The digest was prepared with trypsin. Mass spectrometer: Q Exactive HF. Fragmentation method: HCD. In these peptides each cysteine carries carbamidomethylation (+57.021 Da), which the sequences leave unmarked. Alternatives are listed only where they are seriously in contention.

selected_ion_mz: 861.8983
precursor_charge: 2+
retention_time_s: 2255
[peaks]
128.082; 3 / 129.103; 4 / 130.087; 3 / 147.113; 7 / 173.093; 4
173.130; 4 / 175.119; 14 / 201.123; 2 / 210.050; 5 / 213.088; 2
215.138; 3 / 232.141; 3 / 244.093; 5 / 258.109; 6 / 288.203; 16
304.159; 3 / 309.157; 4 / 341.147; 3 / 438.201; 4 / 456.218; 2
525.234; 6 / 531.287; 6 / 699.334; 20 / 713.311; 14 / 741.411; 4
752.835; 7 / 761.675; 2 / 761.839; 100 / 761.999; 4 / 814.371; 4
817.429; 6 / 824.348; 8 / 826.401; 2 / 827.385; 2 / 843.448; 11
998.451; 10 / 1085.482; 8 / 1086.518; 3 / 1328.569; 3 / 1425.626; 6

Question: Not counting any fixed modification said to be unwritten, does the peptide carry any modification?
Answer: Yes, list deamidation on N10.

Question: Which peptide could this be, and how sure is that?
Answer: VTPPNESPSN[+0.9840]GVAHCR
Est. probability: 99%

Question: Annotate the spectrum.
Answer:
- 761.839: y14++
- 699.334: y6+
- 713.311: y13++
- 175.119: y1+
- 998.451: y9+
- 1085.482: y10+
- 752.835: y14-H2O++
- 1425.626: y13+
- 525.234: y4-H2O+
- 244.093: internal NE
- 173.130: a2+
- 309.157: internal PPN
- 438.201: internal PPNE
- 814.371: y7+
- 341.147: internal PNE
- 1328.569: y12+
- 201.123: b2+

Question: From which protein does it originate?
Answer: UPF0375 protein ule-4 (ule-4, O62053, Caenorhabditis elegans), residues 67 to 82.